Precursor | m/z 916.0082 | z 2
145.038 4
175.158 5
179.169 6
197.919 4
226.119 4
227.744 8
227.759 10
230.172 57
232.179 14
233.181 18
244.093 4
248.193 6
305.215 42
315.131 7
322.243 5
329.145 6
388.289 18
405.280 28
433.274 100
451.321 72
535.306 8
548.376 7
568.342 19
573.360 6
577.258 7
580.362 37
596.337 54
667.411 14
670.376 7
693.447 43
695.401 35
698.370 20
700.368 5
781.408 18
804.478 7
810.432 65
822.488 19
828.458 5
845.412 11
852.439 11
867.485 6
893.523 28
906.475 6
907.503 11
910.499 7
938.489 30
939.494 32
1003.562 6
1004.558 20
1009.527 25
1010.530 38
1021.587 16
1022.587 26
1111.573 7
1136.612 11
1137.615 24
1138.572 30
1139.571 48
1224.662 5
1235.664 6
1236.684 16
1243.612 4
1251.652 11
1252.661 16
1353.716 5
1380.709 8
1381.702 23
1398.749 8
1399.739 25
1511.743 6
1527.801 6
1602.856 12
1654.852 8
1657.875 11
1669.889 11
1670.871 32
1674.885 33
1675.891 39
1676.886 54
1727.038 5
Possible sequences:
- (tmtpro)-QYVDQAELEK(tmtpro) [near certain]
Modified residues: a TMTpro tag on the N-terminus and a TMTpro tag on K10; Precursor mass error: -0.1 ppm; Matched intensity: 53%; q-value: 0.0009; Organism: Homo sapiens; Termini: one end was not made by the enzyme; Order not shown by the fragments: none
Marked peaks: 244.093 = DQ internal | 305.215 = intact tag | 315.131 = DQA internal | 329.145 = QAE internal | 405.280 = a1 | 433.274 = b1 | 451.321 = y1 | 568.342 = a2 | 580.362 = y2 | 596.337 = b2 | 667.411 = a3 | 693.447 = y3 | 695.401 = b3 | 804.478 = y4-H2O | 810.432 = b4 | 822.488 = y4 | 893.523 = y5 | 907.503 = precursor-NH3^2+ | 910.499 = a5 | 938.489 = b5 | 939.494 = b5 isotope | 1004.558 = y6-NH3 | 1009.527 = b6 | 1021.587 = y6 | 1136.612 = y7 | 1138.572 = b7 | 1251.652 = b8 | 1252.661 = b8 isotope | 1380.709 = b9 | 1398.749 = y9

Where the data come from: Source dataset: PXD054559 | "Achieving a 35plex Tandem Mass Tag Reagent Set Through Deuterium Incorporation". The specimen is from Homo sapiens. The study extends TMTpro isobaric tagging to a 35-plex set by adding deuterium-containing reporter variants, normalising non-deuterated and deuterated channels as separate sub-plexes joined by a bridge channel. The approach was applied to compare protein expression between human cell lines and to a cysteine chemoproteomics experiment for compounds binding Pin1 cysteine-113. Digestion of the proteins employed trypsin. Ion dissociation was performed by HCD.